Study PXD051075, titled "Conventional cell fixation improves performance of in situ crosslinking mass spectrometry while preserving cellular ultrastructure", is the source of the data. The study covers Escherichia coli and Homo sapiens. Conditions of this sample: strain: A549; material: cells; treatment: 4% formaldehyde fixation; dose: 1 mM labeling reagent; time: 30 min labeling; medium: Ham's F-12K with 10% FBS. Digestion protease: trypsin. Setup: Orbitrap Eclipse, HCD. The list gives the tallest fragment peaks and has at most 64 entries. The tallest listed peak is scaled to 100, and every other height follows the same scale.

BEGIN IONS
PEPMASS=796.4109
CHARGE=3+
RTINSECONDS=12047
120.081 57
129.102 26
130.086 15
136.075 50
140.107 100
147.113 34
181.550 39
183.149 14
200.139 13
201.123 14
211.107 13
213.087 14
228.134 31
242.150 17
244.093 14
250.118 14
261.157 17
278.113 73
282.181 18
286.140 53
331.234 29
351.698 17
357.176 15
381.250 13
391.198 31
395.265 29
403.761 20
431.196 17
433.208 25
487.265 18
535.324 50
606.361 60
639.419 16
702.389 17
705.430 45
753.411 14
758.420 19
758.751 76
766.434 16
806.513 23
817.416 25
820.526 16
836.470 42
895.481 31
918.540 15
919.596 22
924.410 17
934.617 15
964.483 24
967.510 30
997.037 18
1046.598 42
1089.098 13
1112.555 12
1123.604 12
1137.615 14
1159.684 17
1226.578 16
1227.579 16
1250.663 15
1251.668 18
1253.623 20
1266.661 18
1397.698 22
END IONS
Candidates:
#1 YNILGTNTIMDK[Propionyl]MMVAGFK[Propionyl]K (probable, 90%)
Elemental formula: C107H175N25O30S3
Matched intensity: 39%
Bond coverage: 11 of 19
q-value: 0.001
From protein: Heterogeneous nuclear ribonucleoprotein U (HNRNPU, Q00839)
Residues: 525-544
Taxon: Homo sapiens
Neutral mass: 2386.211 Da
Residues whose order the peaks leave open: Y1-N2, L4-I9, D11-K12, G17-F18
Identified fragments: 120.081 imm. F | 129.102 y1-H2O | 130.086 y1-NH3 | 136.075 imm. Y | 147.113 y1 | 228.134 VAG internal | 250.118 a2 | 278.113 b2 | 331.234 y2 | 391.198 b3 | 431.196 MDK[Propionyl] internal | 535.324 y4 | 606.361 y5 | 705.430 y6 | 836.470 y7 | 967.510 y8 | 1112.555 b19-NH3++ | 1266.661 y10 | 1397.698 y11